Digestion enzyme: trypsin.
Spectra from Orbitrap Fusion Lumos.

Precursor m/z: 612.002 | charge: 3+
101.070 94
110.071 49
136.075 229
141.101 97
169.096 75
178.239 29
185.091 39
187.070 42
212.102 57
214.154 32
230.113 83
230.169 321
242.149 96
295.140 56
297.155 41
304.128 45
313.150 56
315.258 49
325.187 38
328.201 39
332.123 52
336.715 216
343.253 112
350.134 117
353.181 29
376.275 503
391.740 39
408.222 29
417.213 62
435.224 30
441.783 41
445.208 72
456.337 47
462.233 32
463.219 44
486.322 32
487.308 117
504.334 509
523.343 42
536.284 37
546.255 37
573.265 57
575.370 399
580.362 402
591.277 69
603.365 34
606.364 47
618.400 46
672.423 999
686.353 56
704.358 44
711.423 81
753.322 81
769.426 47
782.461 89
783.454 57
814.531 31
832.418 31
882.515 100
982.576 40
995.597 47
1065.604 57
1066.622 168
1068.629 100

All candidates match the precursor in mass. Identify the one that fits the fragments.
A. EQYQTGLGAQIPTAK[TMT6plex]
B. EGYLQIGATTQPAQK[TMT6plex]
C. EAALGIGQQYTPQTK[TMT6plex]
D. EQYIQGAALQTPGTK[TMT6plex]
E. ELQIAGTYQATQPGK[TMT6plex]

B = EGYLQIGATTQPAQK[TMT6plex]. Per candidate, the matched b and y ions number 1 for A, 11 for B, 1 for C, 1 for D and 1 for E.

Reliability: 0.99
Ion assignments: immonium Q = 101.070; immonium Y = 136.075; internal-PA-CO = 141.101; internal-PA = 169.096; b2 = 187.070; internal-TQ-H2O = 212.102; internal-LQ-CO = 214.154; internal-TQ = 230.113; intact tag = 230.169; internal-LQ = 242.149; internal-QPA = 297.155; y4-NH3++ = 328.201; b3-H2O = 332.123; y4++ = 336.715; b3 = 350.134; y1 = 376.275; a4 = 435.224; b4-H2O = 445.208; internal-GYLQ = 462.233; b4 = 463.219; y2-H2O = 486.322; y2-NH3 = 487.308; y2 = 504.334; b5-H2O = 573.265; y3 = 575.370; b5 = 591.277; y4 = 672.423; b6-H2O = 686.353; b6 = 704.358; y5-NH3 = 783.454; b8 = 832.418